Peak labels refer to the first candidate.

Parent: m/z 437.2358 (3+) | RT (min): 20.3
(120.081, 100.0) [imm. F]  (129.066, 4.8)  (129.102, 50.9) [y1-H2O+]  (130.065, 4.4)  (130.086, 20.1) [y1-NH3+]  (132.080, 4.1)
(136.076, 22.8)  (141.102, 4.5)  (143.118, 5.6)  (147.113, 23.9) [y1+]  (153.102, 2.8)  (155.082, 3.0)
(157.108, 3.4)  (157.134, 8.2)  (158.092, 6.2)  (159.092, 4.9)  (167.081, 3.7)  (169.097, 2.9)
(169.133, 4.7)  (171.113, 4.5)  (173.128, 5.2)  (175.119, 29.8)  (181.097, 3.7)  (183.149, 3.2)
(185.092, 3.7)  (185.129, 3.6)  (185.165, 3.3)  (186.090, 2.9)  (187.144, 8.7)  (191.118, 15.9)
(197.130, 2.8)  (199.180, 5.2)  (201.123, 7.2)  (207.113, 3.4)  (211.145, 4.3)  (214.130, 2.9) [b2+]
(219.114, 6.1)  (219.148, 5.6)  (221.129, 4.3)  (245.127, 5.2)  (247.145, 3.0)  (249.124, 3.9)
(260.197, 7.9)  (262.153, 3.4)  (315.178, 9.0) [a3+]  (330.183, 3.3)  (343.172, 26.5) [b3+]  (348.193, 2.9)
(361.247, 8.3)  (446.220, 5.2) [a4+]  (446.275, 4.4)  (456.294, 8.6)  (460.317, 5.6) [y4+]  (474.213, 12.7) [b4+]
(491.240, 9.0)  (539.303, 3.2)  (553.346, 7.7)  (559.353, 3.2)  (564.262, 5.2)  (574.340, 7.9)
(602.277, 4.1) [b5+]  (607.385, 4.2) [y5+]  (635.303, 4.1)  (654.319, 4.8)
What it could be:
  RGEMQTFITVK: high, 99%
Modified residues: none
Elemental formula: C57H96N16O17S
Mass error: -0.3 ppm
Bonds covered: 7 of 10
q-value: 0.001
Measured neutral mass: 1308.686 Da

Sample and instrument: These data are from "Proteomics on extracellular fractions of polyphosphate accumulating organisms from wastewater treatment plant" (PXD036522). An enrichment culture of polyphosphate accumulating organisms (dominated by Ca. Accumulibacter and Dechloromonas) was grown in an anaerobic-aerobic sequencing batch reactor simulating enhanced biological phosphate removal. The carbon source was switched to uniformly 13C-labelled acetate for 32 cycles (8 days), and biomass was sampled at the end of aerobic phases to follow 13C incorporation into extracellular polymeric substance proteins and estimate protein turnover. Conditions of this sample: organism: polyphosphate accumulating organism enrichment (Ca. Accumulibacter, Dechloromonas); material: extracellular polymeric substances of enrichment biomass; treatment: 13C-acetate labelling; medium: mineral medium with acetate and yeast extract; setting: anaerobic-aerobic sequencing batch reactor, end of aerobic phase; extract: alkaline EPS extraction (0.1 M NaOH, 80 °C). The protease here was trypsin. How were the spectra acquired? On Q Exactive, using HCD.